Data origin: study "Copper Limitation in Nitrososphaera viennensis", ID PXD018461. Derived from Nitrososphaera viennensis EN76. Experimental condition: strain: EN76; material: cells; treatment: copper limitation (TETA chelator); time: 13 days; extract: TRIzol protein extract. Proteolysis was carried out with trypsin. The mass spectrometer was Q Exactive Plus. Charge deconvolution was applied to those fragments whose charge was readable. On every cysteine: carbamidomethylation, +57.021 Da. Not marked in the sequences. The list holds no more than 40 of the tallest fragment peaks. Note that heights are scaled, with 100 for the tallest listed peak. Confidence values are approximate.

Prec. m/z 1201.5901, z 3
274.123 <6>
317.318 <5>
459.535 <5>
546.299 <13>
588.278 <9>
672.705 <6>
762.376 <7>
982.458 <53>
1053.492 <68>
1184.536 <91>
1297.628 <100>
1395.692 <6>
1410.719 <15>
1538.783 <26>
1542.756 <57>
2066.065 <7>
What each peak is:
* 274.123 = b2
* 546.299 = y5
* 588.278 = b5
* 762.376 = y7
* 982.458 = y9
* 1053.492 = y10
* 1184.536 = y11
* 1297.628 = y12
* 1395.692 = b11
* 1410.719 = y13
* 1538.783 = y14
* 1542.756 = b12
Ranked matches:
* LCSNILFNNRYFPYYVQIIMAGYTDKEGGR: high, 90%
Monoisotopic mass: 3601.7486 Da
Backbone bonds with an ion: 12 of 29
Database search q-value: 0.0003
Organism: Nitrososphaera viennensis
Observed mass: 3601.748 Da